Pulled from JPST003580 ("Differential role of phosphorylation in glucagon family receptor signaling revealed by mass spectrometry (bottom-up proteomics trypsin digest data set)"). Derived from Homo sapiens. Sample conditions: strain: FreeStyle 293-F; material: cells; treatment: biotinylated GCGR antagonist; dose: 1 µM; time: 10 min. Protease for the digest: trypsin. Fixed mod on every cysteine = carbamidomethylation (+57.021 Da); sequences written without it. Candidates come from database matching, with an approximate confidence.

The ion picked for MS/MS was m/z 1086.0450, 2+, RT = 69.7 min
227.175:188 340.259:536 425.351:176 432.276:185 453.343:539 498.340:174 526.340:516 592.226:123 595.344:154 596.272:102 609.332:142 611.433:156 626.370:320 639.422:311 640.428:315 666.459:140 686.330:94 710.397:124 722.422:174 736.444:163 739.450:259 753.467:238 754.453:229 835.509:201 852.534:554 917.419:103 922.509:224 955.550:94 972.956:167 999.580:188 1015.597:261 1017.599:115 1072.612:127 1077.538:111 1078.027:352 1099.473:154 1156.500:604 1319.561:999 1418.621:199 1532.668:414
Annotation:
* 432.276 = y4
* 595.344 = y5 +Y
* 1099.473 = y9
* 1156.500 = y10 +G
* 1319.561 = y11 +Y
* 1418.621 = y12 +V
* 1532.668 = y13 +N
* 972.956 = y16++ +LLW
* 227.175 = b2 +LI
* 340.259 = b3 +L
* 453.343 = b4 +L
* 639.422 = b5 +W
* 753.467 = b6 +N
* 852.534 = b7 +V
* 1015.597 = b8 +Y
* 1072.612 = b9 +G
* 736.444 = b6-NH3
* 835.509 = b7-NH3
* 425.351 = a4
* 1077.538 = precursor-NH3++
* 526.340 = int. ILLW
Proposed peptide: LILLWNVYGDCDNYATLK (99%)
Molecular formula: C100H151N23O29S; Theoretical neutral mass: 2170.0769 Da; Mass error: -0.7 ppm; Explained intensity: 66%; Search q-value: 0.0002; Protein's organism: Homo sapiens; Precursor neutral mass: 2170.075 Da